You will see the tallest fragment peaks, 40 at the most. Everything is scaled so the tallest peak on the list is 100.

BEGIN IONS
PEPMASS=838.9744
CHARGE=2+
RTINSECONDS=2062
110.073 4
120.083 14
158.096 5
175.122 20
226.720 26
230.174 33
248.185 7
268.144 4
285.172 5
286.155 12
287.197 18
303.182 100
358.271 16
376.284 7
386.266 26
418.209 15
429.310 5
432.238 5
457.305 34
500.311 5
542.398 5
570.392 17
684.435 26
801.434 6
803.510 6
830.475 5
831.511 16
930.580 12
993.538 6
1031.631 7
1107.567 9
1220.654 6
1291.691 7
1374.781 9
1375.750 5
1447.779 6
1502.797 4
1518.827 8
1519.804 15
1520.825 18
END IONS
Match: [TMT6plex]-GVAINFVTLDDQR 99%
PTMs: a TMT 6/10/11-plex tag on the N-terminus
Share of listed intensity explained: 77%
Bonds covered: 11 of 12
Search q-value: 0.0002
Precursor neutral mass: 1675.934 Da
Order taken from the database: L9-D10
Ions assigned:
m/z 120.083: immonium F
m/z 158.096: y(1)-17
m/z 175.122: y(1)
m/z 230.174: intact tag
m/z 285.172: y(2)-18
m/z 286.155: y(2)-17
m/z 287.197: b(1)
m/z 303.182: y(2)
m/z 358.271: a(2)
m/z 386.266: b(2)
m/z 418.209: y(3)
m/z 429.310: a(3)
m/z 457.305: b(3)
m/z 542.398: a(4)
m/z 570.392: b(4)
m/z 684.435: b(5)
m/z 803.510: a(6)
m/z 830.475: prec-17^2+
m/z 831.511: b(6)
m/z 930.580: b(7)
m/z 1031.631: b(8)
m/z 1107.567: y(9)
m/z 1220.654: y(10)
m/z 1291.691: y(11)
m/z 1374.781: b(11)

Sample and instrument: This sample is of Arabidopsis thaliana origin. Experimental condition: material: whole seedlings. Proteins were proteolysed with trypsin. Acquired on Q Exactive with HCD.